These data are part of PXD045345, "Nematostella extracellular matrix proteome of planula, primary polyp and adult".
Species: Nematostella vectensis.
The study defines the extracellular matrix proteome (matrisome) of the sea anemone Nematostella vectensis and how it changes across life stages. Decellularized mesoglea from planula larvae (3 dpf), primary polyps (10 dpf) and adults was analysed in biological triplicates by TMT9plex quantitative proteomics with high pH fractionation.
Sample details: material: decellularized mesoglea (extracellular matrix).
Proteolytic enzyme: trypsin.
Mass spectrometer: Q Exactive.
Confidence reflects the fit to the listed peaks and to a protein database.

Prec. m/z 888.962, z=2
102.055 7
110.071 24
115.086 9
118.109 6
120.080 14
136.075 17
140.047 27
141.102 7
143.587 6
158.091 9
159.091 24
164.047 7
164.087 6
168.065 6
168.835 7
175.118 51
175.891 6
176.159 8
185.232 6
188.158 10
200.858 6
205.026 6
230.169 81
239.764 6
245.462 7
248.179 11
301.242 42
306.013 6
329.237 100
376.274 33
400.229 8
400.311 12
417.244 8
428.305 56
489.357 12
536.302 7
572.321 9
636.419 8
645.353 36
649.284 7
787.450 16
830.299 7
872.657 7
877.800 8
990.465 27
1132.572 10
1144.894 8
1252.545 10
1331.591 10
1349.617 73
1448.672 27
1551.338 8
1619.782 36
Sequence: [TMT6plex]-VVPFDTEDEVIER - very high, 99%
Modified residues: a TMT 6/10/11-plex tag on the N-terminus | Elemental formula: C76[13C]4H126N17[15N]O27 | Explained intensity: 59% | From protein: Aldehyde dehydrogenase domain-containing protein (NEMVEDRAFT_v1g89632, A7RQD4) | Species: Nematostella vectensis
Marked peaks: b1 = 329.237, whole tag = 230.169, y11 = 1349.617, b2 = 428.305, y1 = 175.118, a1 = 301.242, y5 = 645.353, y12 = 1448.672, y8 = 990.465, b5 = 787.450, Imm-F = 120.080, a2 = 400.311, b8 = 1132.572, y1-17 = 158.091, y3 = 417.244, Imm-E = 102.055